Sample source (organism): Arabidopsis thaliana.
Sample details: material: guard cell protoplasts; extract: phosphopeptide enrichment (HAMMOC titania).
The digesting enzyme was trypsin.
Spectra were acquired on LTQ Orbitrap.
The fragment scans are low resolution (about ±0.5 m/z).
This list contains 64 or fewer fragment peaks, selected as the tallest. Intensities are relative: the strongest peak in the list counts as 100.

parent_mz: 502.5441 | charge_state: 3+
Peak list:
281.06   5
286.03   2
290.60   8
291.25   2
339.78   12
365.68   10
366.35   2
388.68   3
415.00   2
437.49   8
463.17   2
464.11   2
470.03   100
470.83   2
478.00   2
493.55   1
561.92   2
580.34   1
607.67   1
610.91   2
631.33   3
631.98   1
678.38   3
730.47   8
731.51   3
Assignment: RES[Phospho]RS[Phospho]PPPYEK [very high, 98%]
Elemental formula: C58H94N18O25P2 | Calculated mass: 1504.6113 Da | Precursor mass error: -0.5 ppm | Intensity explained: 81% | Bonds covered: 2 of 10 | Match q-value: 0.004 | Observed mass: 1504.610 Da | Stretches of unproven order: R1-S5, P7-K11
Assignments:
730.47: y6
365.68: y6^2
437.49: b6^2
561.92: y9-98^2
678.38: b5-98
339.78: b5-98^2
631.33: b10-98^2
470.03: prec-98^3
731.51: y6+i